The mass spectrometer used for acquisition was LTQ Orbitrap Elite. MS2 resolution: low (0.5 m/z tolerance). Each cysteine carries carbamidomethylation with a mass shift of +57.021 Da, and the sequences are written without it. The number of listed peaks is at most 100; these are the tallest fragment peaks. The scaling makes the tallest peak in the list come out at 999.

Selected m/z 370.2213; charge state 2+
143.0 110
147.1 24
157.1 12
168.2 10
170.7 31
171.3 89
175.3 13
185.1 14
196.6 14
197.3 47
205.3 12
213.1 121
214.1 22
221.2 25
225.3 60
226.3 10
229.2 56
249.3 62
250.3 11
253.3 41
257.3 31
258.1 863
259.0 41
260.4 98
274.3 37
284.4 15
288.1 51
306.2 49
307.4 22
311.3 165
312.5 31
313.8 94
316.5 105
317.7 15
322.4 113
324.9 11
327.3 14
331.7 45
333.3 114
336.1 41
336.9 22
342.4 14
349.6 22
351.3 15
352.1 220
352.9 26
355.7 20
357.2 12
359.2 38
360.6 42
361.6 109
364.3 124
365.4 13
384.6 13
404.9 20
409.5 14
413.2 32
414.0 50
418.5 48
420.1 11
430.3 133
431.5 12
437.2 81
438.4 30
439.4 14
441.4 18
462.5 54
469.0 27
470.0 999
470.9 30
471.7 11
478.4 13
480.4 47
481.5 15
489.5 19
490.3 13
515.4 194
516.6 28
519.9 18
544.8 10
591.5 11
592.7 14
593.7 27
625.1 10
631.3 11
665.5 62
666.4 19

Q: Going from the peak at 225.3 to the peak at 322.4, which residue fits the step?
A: Gap of 97.1 observed, consistent with residue mass 97.1 for proline (P).

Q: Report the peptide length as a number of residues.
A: Residue count: 7.

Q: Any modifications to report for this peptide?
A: Yes. Present: dehydration on the N-terminus.

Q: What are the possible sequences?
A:
1. [Dehydrated]-ELPSALK	probable

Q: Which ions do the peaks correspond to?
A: 147.1 -> y1; 260.4 -> y2; 418.5 -> y4; 515.4 -> y5; 258.1 -> y5++; 225.3 -> b2; 322.4 -> b3; 480.4 -> b5; 462.5 -> b5-H2O; 197.3 -> a2; 361.6 -> precursor-H2O++; 481.5 -> b5 isotope; 516.6 -> y5 isotope